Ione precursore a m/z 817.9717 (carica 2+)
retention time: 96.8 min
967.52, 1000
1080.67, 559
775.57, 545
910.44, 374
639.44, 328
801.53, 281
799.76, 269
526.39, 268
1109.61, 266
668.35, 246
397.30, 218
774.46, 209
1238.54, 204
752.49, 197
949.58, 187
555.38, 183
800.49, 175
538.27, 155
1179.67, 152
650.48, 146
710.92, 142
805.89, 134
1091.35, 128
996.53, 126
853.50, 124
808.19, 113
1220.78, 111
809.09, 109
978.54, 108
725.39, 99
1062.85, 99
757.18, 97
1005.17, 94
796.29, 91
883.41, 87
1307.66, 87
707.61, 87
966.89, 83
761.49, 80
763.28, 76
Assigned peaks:
- 397.30: y3
- 526.39: y4
- 639.44: y5
- 752.49: y6
- 853.50: y7
- 910.44: y8
- 967.52: y9
- 1080.67: y10
- 1179.67: y11
- 1307.66: y12
- 710.92: y13++
- 555.38: b5
- 668.35: b6
- 725.39: b7
- 883.41: b9
- 996.53: b10
- 1109.61: b11
- 949.58: y9-H2O
- 538.27: b5-NH3
- 650.48: b6-H2O
- 978.54: b10-H2O
- 1220.78: b12-H2O
Leading candidate: TLLQVLGGTLLESER[Label:13C(6)]
Posterior probability: 99%
Modifications: a heavy SILAC label on R15
Molecular formula: C65[13C]6H125N19O24
Theoretical neutral mass: 1633.9346 Da
Precursor error: -3.5 ppm
Share of listed intensity explained: 64%
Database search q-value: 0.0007
Source protein: Nucleolar protein 9 (Nop9, Q8BMC4)
Protein's organism: Mus musculus
Observed mass: 1633.929 Da

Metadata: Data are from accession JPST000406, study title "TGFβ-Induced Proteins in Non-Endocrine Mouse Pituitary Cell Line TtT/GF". Species sampled: Mus musculus. Sample conditions: strain: TtT/GF; material: cultured cells; silac mix: vehicle (light) and TGFβ (heavy); fraction: fraction 5. Digestion enzyme: trypsin. Instrument for these spectra: LTQ Orbitrap. Expect fragment mass errors of up to 0.5 m/z.